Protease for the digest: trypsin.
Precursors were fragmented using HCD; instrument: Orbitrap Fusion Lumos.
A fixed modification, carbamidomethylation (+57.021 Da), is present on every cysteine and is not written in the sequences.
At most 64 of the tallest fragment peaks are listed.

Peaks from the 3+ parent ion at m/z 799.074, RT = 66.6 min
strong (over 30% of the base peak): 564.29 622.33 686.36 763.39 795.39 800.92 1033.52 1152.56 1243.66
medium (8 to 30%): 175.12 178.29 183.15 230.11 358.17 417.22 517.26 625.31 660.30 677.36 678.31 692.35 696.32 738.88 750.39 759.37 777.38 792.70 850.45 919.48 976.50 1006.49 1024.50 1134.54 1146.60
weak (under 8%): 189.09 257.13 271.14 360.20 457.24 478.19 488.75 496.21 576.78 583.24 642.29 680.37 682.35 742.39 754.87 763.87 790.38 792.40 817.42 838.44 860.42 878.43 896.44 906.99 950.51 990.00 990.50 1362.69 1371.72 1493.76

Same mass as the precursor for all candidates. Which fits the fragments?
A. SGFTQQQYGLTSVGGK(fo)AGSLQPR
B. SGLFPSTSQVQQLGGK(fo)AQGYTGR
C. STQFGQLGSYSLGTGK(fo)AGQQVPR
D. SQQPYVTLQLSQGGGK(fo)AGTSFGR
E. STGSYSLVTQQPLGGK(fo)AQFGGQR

E
Counting the matched b and y ions gives 1 for A, 2 for B, 3 for C, 1 for D and 31 for E.

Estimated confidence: 0.90
Fragment matches: y12++ at 622.33; y10+ at 1033.52; y12+ at 1243.66; y15++ at 800.92; y7+ at 763.39; b11+ at 1152.56; b8+ at 795.39; y5+ at 564.29; y13++ at 686.36; y6+ at 692.35; y4+ at 417.22; y9+ at 976.50; b8-H2O+ at 777.38; y16++ at 850.45; int(TQQ) at 358.17; b10+ at 1024.50; y11+ at 1146.60; y10++ at 517.26; b7-H2O+ at 678.31; int(TQ) at 230.11; b7+ at 696.32; y8+ at 919.48; y14++ at 750.39; b11-H2O+ at 1134.54; b10-H2O+ at 1006.49; y1+ at 175.12; y15-NH3++ at 792.40; b13+ at 1362.69; y18++ at 950.51; b9+ at 896.44; y17++ at 906.99; y3+ at 360.20; b19++ isotope at 990.50; b9-H2O+ at 878.43; b5-H2O+ at 478.19; int(QQ) at 257.13; b5+ at 496.21; y13+ at 1371.72; b2+ at 189.09; int(GGK(fo)) at 271.14; b6+ at 583.24; b19++ at 990.00; y9++ at 488.75; int(VTQQ) at 457.24